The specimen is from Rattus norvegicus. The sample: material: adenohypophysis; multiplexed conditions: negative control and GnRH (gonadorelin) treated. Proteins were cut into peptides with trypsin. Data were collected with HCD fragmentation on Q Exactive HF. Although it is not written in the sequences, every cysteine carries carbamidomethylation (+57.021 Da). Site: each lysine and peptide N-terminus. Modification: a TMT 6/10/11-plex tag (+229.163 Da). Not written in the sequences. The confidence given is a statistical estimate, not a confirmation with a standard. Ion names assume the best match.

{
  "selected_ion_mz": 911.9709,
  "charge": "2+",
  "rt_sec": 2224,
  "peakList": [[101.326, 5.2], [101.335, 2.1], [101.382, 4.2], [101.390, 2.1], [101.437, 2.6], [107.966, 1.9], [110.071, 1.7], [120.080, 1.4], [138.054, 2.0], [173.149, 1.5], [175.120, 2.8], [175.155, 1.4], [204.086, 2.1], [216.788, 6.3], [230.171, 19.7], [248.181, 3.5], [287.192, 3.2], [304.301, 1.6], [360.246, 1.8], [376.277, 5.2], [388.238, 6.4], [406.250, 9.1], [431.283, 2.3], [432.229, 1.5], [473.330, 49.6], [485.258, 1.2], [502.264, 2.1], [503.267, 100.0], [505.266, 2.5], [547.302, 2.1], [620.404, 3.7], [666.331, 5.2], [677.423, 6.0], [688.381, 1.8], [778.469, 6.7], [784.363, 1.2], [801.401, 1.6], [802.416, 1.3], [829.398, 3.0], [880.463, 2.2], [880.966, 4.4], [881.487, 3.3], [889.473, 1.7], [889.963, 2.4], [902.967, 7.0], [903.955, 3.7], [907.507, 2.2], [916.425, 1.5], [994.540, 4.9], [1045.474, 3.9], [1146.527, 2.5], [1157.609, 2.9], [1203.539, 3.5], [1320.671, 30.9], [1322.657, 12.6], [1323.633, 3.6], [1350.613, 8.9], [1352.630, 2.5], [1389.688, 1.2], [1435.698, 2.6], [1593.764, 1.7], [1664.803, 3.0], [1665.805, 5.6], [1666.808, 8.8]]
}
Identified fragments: 376.277 y1 +K, 473.330 y2 +P, 620.404 y3 +F, 677.423 y4 +G, 778.469 y5 +T, 907.507 y6 +E, 994.540 y7 +S, 1157.609 y8 +Y, 1320.671 y9 +Y, 1435.698 y10 +N[+0.9840], 287.192 b1 +G, 388.238 b2 +T, 503.267 b3 +N[+0.9840], 666.331 b4 +Y, 829.398 b5 +Y, 916.425 b6 +S, 1045.474 b7 +E, 1146.527 b8 +T, 1203.539 b9 +G, 1350.613 b10 +F, 485.258 b3-H2O, 360.246 a2, 801.401 a5, 902.967 p-H2O(2+), 120.080 Imm-F, 230.171 whole tag
Interpretation: GTN[+0.9840]YYSETGFPK [0.99]
Mods: deamidation on N3
Calculated monoisotopic mass: 1821.9191 Da
Backbone bonds with an ion: 11 of 11
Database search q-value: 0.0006
Protein's organism: Rattus norvegicus
Residues whose order the peaks leave open: none